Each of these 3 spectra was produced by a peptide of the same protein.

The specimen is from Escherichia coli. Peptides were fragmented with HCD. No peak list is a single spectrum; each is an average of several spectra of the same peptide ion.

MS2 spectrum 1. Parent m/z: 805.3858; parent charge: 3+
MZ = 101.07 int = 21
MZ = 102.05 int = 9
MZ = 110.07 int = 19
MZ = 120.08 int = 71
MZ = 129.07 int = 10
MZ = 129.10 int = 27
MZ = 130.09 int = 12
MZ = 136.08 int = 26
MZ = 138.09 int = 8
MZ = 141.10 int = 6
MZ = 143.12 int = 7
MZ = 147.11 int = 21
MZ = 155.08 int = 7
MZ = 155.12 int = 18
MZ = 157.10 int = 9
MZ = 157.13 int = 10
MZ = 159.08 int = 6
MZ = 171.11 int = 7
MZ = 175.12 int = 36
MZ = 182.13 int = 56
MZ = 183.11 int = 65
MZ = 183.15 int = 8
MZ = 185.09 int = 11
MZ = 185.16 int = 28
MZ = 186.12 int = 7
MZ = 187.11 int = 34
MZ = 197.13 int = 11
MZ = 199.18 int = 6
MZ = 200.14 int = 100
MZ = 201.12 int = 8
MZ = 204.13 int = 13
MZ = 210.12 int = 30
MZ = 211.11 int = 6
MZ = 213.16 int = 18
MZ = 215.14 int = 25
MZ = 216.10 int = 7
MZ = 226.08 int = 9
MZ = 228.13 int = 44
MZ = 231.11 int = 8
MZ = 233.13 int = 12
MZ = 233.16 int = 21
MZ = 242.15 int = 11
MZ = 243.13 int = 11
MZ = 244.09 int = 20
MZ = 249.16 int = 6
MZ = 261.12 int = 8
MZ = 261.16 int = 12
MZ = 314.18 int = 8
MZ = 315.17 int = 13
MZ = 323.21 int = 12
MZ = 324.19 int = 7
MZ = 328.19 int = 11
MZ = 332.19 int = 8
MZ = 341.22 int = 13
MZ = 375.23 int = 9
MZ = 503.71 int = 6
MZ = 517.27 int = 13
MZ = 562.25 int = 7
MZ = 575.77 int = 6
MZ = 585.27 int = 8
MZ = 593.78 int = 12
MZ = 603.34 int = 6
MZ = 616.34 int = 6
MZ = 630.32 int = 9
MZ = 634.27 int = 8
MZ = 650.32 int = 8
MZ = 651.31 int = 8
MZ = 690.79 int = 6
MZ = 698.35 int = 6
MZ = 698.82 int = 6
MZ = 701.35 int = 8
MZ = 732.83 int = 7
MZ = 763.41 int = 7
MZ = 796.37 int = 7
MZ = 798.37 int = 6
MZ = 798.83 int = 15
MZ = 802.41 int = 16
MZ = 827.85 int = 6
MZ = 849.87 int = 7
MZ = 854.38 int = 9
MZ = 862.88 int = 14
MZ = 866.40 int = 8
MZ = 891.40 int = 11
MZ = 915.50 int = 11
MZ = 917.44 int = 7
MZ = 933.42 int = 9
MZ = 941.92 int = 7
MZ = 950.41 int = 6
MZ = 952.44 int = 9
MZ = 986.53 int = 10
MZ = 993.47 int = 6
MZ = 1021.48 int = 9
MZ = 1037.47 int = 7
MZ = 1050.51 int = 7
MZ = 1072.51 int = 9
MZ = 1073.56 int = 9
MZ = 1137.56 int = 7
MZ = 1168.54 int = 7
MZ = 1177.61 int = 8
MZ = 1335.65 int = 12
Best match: QVLFTTPYYDNSALFVGQQGK + a potassium ion in place of a proton (+37.956 Da) (site open) [99%]
Identified fragments: [(101.07, "a1"), (120.08, "immonium F"), (129.10, "y1-H2O"), (130.09, "y1-NH3"), (136.08, "immonium Y"), (147.11, "y1"), (186.12, "y2-H2O"), (187.11, "y2-NH3"), (200.14, "a2"), (204.13, "y2"), (210.12, "b2-H2O"), (211.11, "b2-NH3"), (228.13, "b2"), (314.18, "y3-H2O"), (315.17, "y3-NH3"), (323.21, "b3-H2O"), (324.19, "b3-NH3"), (332.19, "y3"), (341.22, "b3"), (517.27, "y5"), (616.34, "y6"), (651.31, "y12++"), (732.83, "y13++"), (763.41, "y7"), (854.38, "y15-NH3++"), (862.88, "y15++"), (1037.47, "y18++")]

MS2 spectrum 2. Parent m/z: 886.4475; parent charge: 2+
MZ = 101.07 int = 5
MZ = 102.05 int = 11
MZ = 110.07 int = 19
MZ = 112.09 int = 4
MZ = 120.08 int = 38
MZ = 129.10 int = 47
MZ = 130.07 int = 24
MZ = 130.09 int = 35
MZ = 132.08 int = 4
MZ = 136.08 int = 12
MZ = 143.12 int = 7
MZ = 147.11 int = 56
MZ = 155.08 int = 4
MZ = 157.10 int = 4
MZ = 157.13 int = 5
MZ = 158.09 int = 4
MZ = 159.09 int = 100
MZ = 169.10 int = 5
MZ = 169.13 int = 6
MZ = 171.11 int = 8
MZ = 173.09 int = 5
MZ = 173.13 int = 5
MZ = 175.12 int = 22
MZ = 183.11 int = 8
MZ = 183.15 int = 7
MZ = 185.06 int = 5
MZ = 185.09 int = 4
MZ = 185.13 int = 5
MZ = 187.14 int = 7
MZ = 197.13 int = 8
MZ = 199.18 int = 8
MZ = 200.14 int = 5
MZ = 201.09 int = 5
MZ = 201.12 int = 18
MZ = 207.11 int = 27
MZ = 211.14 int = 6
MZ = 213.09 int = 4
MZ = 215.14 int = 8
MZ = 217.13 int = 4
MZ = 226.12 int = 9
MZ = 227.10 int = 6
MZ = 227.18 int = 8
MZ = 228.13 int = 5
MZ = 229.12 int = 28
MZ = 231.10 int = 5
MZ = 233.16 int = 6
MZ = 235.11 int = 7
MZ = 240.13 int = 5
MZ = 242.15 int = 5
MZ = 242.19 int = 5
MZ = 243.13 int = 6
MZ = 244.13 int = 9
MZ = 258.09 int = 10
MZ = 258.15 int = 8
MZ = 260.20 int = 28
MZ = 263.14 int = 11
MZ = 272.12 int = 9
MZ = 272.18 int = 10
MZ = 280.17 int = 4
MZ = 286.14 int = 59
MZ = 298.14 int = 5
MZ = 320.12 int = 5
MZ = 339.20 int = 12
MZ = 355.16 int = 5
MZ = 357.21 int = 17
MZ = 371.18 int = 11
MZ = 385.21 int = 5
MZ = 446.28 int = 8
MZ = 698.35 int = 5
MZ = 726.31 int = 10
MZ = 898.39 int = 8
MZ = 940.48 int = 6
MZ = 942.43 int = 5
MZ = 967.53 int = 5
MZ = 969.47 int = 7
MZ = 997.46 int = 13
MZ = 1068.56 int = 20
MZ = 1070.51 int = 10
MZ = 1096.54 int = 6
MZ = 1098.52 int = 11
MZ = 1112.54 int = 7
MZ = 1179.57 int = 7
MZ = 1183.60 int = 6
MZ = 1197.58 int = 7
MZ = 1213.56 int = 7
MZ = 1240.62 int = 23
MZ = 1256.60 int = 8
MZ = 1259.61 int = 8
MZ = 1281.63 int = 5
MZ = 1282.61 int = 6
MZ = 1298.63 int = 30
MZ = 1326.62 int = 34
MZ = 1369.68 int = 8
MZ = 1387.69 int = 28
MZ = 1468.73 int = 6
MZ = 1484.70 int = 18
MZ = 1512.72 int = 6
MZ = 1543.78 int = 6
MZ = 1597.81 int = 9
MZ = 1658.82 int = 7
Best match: IDGVFGDTAVVTEWLK with a sodium ion in place of a proton (+21.982 Da); the site is not settled [99%]
Identified fragments: [(102.05, "immonium E"), (120.08, "immonium F"), (129.10, "y1-H2O"), (130.09, "y1-NH3"), (143.12, "int(AV-CO)"), (147.11, "y1"), (155.08, "int(TA-H2O)"), (157.10, "int(GV)"), (159.09, "immonium W"), (171.11, "int(AV)"), (173.09, "int(TA)"), (201.12, "a2"), (213.09, "int(TE-H2O)"), (229.12, "b2"), (231.10, "int(TE)"), (242.19, "y2-H2O"), (258.15, "a3"), (260.20, "y2"), (272.12, "int(DGV)"), (286.14, "b3"), (357.21, "a4"), (385.21, "b4"), (446.28, "y3"), (726.31, "b7"), (898.39, "b9"), (969.47, "a10"), (997.46, "b10"), (1096.54, "b11"), (1179.57, "b12-H2O"), (1183.60, "y10"), (1197.58, "b12"), (1240.62, "y11"), (1298.63, "a13"), (1326.62, "b13"), (1369.68, "y12-H2O"), (1387.69, "y12"), (1484.70, "a14"), (1512.72, "b14"), (1543.78, "y14"), (1658.82, "y15")]

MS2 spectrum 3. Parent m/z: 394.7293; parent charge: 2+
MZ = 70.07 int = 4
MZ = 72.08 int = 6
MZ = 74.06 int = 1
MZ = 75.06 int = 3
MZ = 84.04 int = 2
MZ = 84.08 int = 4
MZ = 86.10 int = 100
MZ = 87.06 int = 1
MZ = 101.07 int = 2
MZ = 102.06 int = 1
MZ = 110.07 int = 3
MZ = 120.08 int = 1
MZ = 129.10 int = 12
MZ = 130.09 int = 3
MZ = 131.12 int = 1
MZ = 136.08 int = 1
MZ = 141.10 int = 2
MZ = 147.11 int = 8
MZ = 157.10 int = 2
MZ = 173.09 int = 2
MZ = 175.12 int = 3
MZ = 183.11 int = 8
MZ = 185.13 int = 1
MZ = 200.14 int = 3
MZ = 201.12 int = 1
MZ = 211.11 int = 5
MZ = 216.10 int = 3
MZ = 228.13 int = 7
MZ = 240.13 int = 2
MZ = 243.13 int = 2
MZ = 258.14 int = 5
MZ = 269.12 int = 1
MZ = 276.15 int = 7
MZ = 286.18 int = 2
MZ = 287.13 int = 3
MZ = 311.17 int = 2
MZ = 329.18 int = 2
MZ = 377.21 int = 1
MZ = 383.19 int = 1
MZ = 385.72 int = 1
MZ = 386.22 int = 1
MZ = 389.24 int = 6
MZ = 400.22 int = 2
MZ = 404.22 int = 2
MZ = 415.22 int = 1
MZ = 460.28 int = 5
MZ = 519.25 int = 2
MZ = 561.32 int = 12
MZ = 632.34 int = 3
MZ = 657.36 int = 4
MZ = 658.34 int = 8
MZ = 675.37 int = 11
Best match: LNTALEK [99%]
Identified fragments: [(74.06, "immonium T"), (84.04, "immonium E-H2O"), (84.08, "immonium K-NH3"), (86.10, "immonium L/I"), (87.06, "immonium N"), (102.06, "immonium E"), (129.10, "y1-H2O"), (130.09, "y1-NH3"), (147.11, "y1"), (173.09, "int(TA)"), (185.13, "int(AL)"), (200.14, "a2"), (211.11, "b2-NH3"), (216.10, "int(NT)"), (228.13, "b2"), (243.13, "int(LE)"), (258.14, "y2-H2O"), (269.12, "int(NTA-H2O)"), (276.15, "y2"), (286.18, "int(TAL)"), (287.13, "int(NTA)"), (311.17, "b3-H2O"), (329.18, "b3"), (383.19, "b4-NH3"), (385.72, "parent-H2O++"), (386.22, "parent-NH3++"), (389.24, "y3"), (400.22, "b4"), (415.22, "int(TALE)"), (460.28, "y4"), (561.32, "y5"), (657.36, "y6-H2O"), (658.34, "y6-NH3"), (675.37, "y6")]

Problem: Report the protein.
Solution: Putative ABC transporter arginine-binding protein 2 (artI, P30859).

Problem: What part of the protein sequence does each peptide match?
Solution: QVLFTTPYYDNSALFVGQQGK (97-117), IDGVFGDTAVVTEWLK (168-183), LNTALEK (220-226).

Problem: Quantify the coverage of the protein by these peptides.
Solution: 18% of the sequence (44 out of 243 residues).